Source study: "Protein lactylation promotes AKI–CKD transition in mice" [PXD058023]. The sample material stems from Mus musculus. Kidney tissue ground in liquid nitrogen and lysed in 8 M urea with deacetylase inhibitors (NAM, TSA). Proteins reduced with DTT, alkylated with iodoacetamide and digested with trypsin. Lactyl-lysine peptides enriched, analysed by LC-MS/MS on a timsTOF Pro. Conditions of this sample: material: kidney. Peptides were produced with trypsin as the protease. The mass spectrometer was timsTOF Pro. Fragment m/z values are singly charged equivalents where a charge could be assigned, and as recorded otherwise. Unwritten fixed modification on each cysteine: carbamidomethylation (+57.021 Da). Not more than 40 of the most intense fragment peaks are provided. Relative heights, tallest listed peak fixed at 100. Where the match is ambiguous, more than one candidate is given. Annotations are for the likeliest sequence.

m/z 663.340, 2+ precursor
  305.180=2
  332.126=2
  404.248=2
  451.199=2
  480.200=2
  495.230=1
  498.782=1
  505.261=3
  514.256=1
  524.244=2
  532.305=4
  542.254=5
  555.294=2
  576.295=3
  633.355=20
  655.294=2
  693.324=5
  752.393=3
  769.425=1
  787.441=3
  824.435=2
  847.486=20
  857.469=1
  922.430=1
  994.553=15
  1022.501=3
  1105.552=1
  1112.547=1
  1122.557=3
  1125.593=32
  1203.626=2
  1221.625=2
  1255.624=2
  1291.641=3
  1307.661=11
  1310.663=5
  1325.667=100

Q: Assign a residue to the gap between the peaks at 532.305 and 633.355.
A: Here the gap is 101.050, a match for threonine (T) with its residue mass of 101.048.

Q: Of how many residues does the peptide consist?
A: The peptide has 11 residues.

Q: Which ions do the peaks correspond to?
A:
1325.667	p
1125.593	y9
847.486	y7
633.355	y6
994.553	y8
693.324	b5
532.305	y5
305.180	y3
332.126	b3
404.248	y4
922.430	b7

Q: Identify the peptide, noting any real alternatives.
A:
- AEMFK(hib)TQVTGK - strong, 90%

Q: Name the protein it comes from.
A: Platelet glycoprotein 4 (Cd36, Q08857), residues 427 to 437.

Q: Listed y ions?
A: y3, y4, y5, y6, y7, y8 and y9.

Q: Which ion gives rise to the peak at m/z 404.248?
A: The ion y4 accounts for m/z 404.248: the last 4 residues (VTGK), charge 1+.